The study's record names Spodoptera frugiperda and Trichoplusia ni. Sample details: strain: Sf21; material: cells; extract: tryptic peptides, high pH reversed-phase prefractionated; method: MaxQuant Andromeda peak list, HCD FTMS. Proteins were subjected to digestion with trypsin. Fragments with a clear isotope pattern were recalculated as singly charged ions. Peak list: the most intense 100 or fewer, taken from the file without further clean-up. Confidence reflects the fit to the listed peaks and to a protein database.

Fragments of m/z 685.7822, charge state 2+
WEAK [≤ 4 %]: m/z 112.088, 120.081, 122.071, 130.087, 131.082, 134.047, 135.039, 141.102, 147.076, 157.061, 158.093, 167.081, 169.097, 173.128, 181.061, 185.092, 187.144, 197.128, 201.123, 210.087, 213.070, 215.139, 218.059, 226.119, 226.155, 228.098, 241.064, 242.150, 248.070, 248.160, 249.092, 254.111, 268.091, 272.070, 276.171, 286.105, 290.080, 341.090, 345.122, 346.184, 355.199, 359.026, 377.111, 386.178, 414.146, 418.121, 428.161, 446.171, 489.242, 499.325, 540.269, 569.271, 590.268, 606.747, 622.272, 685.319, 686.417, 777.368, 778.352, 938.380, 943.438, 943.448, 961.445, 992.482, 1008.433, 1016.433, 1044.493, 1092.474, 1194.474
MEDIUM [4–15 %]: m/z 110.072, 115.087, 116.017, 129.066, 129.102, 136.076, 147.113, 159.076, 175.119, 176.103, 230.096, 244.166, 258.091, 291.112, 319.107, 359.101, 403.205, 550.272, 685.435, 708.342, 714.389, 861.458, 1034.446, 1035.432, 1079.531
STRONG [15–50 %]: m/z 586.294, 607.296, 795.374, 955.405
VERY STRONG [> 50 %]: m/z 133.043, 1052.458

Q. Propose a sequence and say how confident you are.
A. TGC[+57.0215]PC[+57.0215]STGFGGNR
Estimated confidence: 0.99
Close rivals: none in contention

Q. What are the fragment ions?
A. 1052.458 (y10+), 133.043 (C(cam) immonium), 795.374 (y8+), 955.405 (y9+), 607.296 (y6+), 319.107 (b3+), 258.091 (internal C[+57.0215]P), 175.119 (y1+), 708.342 (y7+), 230.096 (internal C[+57.0215]P-CO), 159.076 (b2+), 403.205 (y4+), 291.112 (a3+), 1035.432 (y10-NH3+), 550.272 (y5+), 1034.446 (y10-H2O+), 158.093 (y1-NH3+), 345.122 (internal PC[+57.0215]S), 1194.474 (y11-H2O+), 120.081 (F immonium), 131.082 (a2+), 346.184 (y3+), 606.747 (y11++), 418.121 (internal C[+57.0215]PC[+57.0215]), 938.380 (y9-NH3+), 134.047 (C(cam) immonium iso1), 248.070 (internal C[+57.0215]S), 112.088 (R-NH3 immonium), 778.352 (y8-NH3+), 590.268 (y6-NH3+), 386.178 (y4-NH3+), 446.171 (internal PC[+57.0215]ST), 777.368 (y8-H2O+), 218.059 (internal GC[+57.0215])

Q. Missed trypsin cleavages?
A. The peptide contains none.